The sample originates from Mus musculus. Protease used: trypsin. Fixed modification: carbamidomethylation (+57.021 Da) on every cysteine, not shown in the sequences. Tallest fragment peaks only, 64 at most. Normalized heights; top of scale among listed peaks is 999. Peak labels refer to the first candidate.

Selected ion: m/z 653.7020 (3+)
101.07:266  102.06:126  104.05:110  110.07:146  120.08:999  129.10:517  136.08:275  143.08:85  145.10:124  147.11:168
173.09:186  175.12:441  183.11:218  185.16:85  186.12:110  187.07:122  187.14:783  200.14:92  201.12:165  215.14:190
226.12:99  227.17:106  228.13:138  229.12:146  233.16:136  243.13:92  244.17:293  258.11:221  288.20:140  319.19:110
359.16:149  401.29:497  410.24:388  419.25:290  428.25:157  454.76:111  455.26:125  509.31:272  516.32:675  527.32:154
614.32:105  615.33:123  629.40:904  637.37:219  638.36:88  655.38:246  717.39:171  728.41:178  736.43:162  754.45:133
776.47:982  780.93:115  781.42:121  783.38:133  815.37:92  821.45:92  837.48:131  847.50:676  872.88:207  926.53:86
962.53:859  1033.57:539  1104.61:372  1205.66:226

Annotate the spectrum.
imm(Q) = 101.07 | a1 = 102.06 | imm(F) = 120.08 | int(AA) = 143.08 | int(TA-28) = 145.10 | int(TA) = 173.09 | y1 = 175.12 | int(VT-18) = 183.11 | int(GK) = 186.12 | b2 = 187.07 | int(VQ-28) = 200.14 | int(VT) = 201.12 | int(LI) = 227.17 | int(VQ) = 228.13 | int(LD) = 229.12 | int(AAD) = 258.11 | y2 = 288.20 | b6-18^2+ = 319.19 | int(TAAD) = 359.16 | y3 = 401.29 | b4-18 = 410.24 | b8-18^2+ = 419.25 | b4 = 428.25 | b9-18^2+ = 454.76 | b9-18^2+ 13C = 455.26 | b5-18 = 509.31 | y4 = 516.32 | b5 = 527.32 | y5 = 629.40 | b6-18 = 637.37 | b6 = 655.38 | b7-18 = 736.43 | b7 = 754.45 | y6 = 776.47 | b8-18 = 837.48 | y7 = 847.50 | b9 = 926.53 | y8 = 962.53 | y9 = 1033.57 | y10 = 1104.61 | y11 = 1205.66

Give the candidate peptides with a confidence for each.
EGKIVQVTAADAFLDLIR - 0.99

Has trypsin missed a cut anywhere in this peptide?
The enzyme failed to cut after K3, giving a count of 1.

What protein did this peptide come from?
Excitatory amino acid transporter 1 (Slc1a3, P56564), residues 158 to 175.